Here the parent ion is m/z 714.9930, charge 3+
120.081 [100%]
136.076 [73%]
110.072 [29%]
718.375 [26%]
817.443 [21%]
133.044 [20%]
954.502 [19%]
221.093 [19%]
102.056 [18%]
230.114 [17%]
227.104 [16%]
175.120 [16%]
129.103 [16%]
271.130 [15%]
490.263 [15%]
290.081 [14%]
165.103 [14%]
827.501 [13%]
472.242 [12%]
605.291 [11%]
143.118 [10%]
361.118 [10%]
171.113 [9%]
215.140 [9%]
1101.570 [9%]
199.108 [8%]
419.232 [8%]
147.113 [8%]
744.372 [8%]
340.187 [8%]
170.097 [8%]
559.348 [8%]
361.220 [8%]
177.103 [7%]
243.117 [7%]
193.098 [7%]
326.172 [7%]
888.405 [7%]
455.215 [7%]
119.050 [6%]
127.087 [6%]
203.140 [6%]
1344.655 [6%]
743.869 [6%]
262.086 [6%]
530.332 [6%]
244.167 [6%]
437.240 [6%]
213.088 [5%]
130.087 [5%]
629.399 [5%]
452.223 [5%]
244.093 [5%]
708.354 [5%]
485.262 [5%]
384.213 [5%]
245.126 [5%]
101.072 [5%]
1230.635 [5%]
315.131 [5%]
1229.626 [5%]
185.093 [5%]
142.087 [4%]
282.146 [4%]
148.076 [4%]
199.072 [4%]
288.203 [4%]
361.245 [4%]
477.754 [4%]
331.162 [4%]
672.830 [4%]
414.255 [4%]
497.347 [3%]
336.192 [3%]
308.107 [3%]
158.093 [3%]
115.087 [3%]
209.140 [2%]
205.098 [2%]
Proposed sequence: YGFC(+57.02)EAADQFHVLDEVSR
Confidence in the match: secure
Formula: C94H135N25O31S
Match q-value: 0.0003
Peak assignments:
120.08: F immonium
136.08: Y immonium
110.07: H immonium
718.38: y(6)
817.44: y(7)
133.04: C(cam) immonium
954.50: y(8)
221.09: b(2)
102.06: E immonium
175.12: y(1)
490.26: y(4)
290.08: int. C(+57.02)E
605.29: y(5)
361.12: int. C(+57.02)EA
1101.57: y(9)
744.37: y(13)^2 iso1
361.22: y(3)
177.10: int. GF-CO
193.10: a(2)
888.41: y(15)^2
1344.66: y(11)
743.87: y(13)^2
262.09: int. C(+57.02)E-CO
244.09: int. DQ
708.35: y(12)^2
245.13: y(2)-NH3
101.07: Q immonium
1230.64: y(10) iso1
315.13: int. ADQ
1229.63: y(10)
477.75: y(8)^2
672.83: y(11)^2
308.11: int. FC(+57.02)
158.09: y(1)-NH3
205.10: int. GF

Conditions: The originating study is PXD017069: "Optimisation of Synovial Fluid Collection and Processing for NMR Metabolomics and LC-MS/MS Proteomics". Species sampled: Equus caballus. Sample conditions: material: synovial fluid; digestion: Lys-C then trypsin. Digestion was done with trypsin. Acquired on Q Exactive.